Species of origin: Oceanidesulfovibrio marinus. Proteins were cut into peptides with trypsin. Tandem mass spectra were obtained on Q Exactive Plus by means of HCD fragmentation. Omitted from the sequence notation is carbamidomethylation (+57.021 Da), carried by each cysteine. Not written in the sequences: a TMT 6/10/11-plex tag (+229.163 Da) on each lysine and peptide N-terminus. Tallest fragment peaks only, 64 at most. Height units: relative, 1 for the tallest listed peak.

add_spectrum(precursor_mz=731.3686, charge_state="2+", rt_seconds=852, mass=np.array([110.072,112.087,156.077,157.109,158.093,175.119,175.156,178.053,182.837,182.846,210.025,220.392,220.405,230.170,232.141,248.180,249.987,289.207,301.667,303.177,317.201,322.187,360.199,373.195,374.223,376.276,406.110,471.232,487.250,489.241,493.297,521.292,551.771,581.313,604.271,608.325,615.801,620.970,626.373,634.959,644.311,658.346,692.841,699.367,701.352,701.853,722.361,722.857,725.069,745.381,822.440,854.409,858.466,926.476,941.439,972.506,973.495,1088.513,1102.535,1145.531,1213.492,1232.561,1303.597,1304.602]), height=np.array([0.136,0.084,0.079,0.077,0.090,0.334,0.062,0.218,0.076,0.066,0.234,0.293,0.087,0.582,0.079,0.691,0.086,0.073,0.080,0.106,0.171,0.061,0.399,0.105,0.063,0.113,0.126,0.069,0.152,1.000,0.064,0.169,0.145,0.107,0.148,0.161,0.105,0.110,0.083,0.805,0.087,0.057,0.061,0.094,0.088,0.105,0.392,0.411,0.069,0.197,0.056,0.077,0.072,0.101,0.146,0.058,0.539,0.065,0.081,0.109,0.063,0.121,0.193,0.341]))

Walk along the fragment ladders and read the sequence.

Given a precursor m/z of 731.3686 and a charge of 2+, the neutral mass equals 1460.723 Da.

y ladder (C-terminus first), start = water + proton (19.018):
y1 175.119: +156.101 = R
y2 232.141: +57.022 = G
y3 360.199: +128.058 = Q
y4 489.241: +129.042 = E
y5 604.271: +115.030 = D
y7 854.409: +250.138 = perhaps H + L/I (order unknown)
y8 941.439: +87.030 = S
y9 1088.513: +147.074 = F
y10 1145.531: +57.018 = G
From the last y ion up to MH+: 316.20 = S with the terminal +229.16

Starting from a proton (1.007), the b series reads from the N-terminus:
b1 317.201: +316.194 = S with the terminal +229.16
b2 374.223: +57.022 = G
b3 521.292: +147.069 = F
b4 608.325: +87.033 = S
b5 745.381: +137.056 = H
b6 858.466: +113.085 = L/I
b7 973.495: +115.029 = D
b8 1102.535: +129.040 = E
Gap between the last b ion and the whole peptide (MH+, less water): 341.18 = a gap (residues unknown)

The matched peptide is SGFSHIDEQGR, calculated mass 1460.721 Da. Note that the steps do not separate L from I.

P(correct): 99%
What each peak is: 110.072 -> H immonium, 112.087 -> R-NH3 immonium, 157.109 -> y1-H2O+, 158.093 -> y1-NH3+, 175.119 -> y1+, 230.170 -> whole tag, 232.141 -> y2+, 289.207 -> a1+, 317.201 -> b1+, 360.199 -> y3+, 373.195 -> b5++, 374.223 -> b2+, 471.232 -> y4-H2O+, 487.250 -> b7++, 489.241 -> y4+, 493.297 -> a3+, 521.292 -> b3+, 551.771 -> b8++, 604.271 -> y5+, 608.325 -> b4+, 615.801 -> b9++, 644.311 -> b10++, 722.361 -> parent-H2O++, 722.857 -> parent-NH3++, 745.381 -> b5+, 854.409 -> y7+, 858.466 -> b6+, 941.439 -> y8+, 973.495 -> b7+, 1088.513 -> y9+, 1102.535 -> b8+, 1145.531 -> y10+